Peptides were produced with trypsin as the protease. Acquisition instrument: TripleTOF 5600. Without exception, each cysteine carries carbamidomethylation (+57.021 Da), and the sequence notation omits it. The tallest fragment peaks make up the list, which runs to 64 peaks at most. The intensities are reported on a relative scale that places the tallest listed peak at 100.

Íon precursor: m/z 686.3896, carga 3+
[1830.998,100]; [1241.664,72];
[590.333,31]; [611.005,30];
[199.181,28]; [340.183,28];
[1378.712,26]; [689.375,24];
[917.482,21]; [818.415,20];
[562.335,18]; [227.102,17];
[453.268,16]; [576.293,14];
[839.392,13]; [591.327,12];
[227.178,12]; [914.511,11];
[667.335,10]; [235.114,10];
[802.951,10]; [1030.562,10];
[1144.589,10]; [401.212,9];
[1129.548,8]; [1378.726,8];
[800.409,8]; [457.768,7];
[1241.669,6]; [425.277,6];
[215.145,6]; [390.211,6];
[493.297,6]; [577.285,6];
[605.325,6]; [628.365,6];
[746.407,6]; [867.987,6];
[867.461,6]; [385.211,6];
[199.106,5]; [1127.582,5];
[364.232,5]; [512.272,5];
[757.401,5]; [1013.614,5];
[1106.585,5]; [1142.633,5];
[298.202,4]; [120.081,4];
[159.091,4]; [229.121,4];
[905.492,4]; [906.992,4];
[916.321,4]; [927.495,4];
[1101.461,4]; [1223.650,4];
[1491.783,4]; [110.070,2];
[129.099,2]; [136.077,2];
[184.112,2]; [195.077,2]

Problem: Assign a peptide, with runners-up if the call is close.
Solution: ILPEIIHPNLVELWNTR (high, 99%)

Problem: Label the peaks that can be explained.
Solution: 110.070 imm. H, 159.091 imm. W, 199.106 internal PE-CO, 199.181 a2, 227.102 internal PE, 227.178 b2, 364.232 internal IIH, 390.211 y3, 425.277 a4, 453.268 b4, 562.335 b10-NH3^2, 576.293 y4, 590.333 internal PEIIH, 689.375 y5, 746.407 y12^2, 800.409 y6-H2O, 802.951 y13^2, 818.415 y6, 867.461 y14^2, 906.992 y15-H2O^2, 917.482 y7, 1030.562 y8, 1127.582 y9-NH3, 1144.589 y9, 1223.650 y10-H2O, 1241.664 y10, 1378.726 y11, 1491.783 y12, 1830.998 y15